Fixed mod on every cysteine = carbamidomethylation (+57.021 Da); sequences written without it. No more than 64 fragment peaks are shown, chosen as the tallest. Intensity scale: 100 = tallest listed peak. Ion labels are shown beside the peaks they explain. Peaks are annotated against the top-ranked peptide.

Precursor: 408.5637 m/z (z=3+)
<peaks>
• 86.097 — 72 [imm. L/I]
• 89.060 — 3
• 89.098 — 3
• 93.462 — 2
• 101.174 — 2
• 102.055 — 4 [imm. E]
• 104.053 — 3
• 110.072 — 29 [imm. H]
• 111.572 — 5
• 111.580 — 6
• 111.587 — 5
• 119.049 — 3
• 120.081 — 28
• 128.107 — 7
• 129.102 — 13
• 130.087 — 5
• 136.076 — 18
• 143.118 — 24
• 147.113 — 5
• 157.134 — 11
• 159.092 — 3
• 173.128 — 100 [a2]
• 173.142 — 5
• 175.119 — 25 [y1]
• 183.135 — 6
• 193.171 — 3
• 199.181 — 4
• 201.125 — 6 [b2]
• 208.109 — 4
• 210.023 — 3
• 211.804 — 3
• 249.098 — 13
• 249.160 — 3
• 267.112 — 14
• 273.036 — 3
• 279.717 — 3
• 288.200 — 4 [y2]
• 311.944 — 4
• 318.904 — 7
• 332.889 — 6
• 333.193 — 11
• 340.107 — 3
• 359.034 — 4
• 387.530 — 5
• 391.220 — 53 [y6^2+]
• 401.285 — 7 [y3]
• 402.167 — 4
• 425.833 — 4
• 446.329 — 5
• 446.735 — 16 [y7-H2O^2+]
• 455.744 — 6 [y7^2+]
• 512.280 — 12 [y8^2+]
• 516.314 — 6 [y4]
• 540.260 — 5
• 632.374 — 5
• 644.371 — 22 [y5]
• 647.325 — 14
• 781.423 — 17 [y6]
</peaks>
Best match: SIIEHQDLLR
Confidence: 99%
Modifications: none; Mass error: +1.9 ppm; Bond coverage: 8 of 9; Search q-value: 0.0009; Taxon: Mus musculus

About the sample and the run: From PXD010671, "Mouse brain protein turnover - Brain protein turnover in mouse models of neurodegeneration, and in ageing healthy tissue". The specimen is from Mus musculus. Experimental condition: medium: heavy lysine (13C6-lysine) diet. Cleaved with trypsin. Instrument used: Q Exactive. Fragmentation used: HCD.